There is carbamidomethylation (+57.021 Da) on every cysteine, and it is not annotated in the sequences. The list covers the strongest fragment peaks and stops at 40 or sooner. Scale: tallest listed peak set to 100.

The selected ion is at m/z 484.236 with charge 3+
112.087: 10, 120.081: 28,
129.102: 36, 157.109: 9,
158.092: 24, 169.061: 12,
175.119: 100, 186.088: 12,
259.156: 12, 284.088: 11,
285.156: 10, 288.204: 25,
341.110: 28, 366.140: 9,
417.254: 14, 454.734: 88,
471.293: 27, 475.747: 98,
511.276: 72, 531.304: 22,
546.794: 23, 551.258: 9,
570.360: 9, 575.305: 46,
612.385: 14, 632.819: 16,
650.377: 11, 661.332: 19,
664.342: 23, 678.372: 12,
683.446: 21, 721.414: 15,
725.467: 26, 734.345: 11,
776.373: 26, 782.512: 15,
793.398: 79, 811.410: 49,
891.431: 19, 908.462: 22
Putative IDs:
* EGDGALGYRDELR	very high
Theoretical neutral mass: 1449.6848 Da | Cleavages seen: 8 of 12 | Organism: Toxoplasma gondii | Precursor neutral mass: 1449.686 Da | Residues whose order the peaks leave open: G7-E11
Ions assigned: y1 = 175.12 | y7^2 = 454.73 | y8^2 = 511.28 | y10^2 = 575.31 | b4-H2O = 341.11 | y2 = 288.20 | y1-NH3 = 158.09 | y9^2 = 546.79 | y7 = 908.46 | y7-NH3 = 891.43 | y12^2 = 661.33 | y11^2 = 632.82 | b2-H2O = 169.06 | b3-H2O = 284.09 | R-NH3 immonium = 112.09 | y1-H2O = 157.11
Likely also present: RFLNFDR (2+, m/z 484.26): b4 = 531.30 | y4 = 551.26 | y5 = 664.34 | b5 = 678.37 | b6 = 793.40 | y6 = 811.41

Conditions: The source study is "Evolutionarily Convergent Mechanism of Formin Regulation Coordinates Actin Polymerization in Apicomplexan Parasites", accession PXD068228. Source species: Toxoplasma gondii ME49. Sample details: strain: ME49; extract: in-gel tryptic digest. Digest: trypsin. Instrument = Orbitrap Eclipse.